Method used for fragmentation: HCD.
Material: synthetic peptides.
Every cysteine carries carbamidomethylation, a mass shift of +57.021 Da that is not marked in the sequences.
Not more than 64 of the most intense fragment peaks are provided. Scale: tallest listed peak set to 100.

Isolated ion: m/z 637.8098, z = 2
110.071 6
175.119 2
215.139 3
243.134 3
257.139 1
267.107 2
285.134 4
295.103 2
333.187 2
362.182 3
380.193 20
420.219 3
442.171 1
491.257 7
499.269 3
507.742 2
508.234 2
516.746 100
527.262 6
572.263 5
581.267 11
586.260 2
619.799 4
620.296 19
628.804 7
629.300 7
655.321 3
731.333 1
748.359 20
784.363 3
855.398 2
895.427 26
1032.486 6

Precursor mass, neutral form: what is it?
Taking the proton mass 1.00728 off the m/z and then multiplying by 2 gives 1273.605 Da.

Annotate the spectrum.
* 110.071 = H immonium
* 175.119 = y1
* 215.139 = a2
* 243.134 = b2
* 257.139 = internal HF-CO
* 267.107 = internal EH
* 285.134 = internal HF
* 333.187 = y3
* 362.182 = b3-H2O
* 380.193 = b3
* 420.219 = y4
* 491.257 = y5
* 499.269 = a4
* 507.742 = y9-H2O²⁺
* 508.234 = y9-NH3²⁺
* 516.746 = y9²⁺
* 527.262 = b4
* 572.263 = y10-H2O²⁺
* 581.267 = y10²⁺
* 620.296 = y6
* 628.804 = precursor-H2O²⁺
* 629.300 = precursor-NH3²⁺
* 655.321 = b5
* 731.333 = y7-NH3
* 748.359 = y7
* 784.363 = b6
* 855.398 = b7
* 895.427 = y8
* 1032.486 = y9

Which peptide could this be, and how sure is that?
LEHFQEASGTR - 99%

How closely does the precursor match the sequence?
With a calculated m/z of 637.8098, the error comes to -0.1 ppm.

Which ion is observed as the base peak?
mz=516.746; ion=y9²⁺; description=the last 9 residues (HFQEASGTR), charge 2+

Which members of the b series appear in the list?
b2, b3, b4, b5, b6 and b7.

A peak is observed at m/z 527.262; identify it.
The peak at m/z 527.262 belongs to b4, i.e. the first 4 residues (LEHF), charge 1+.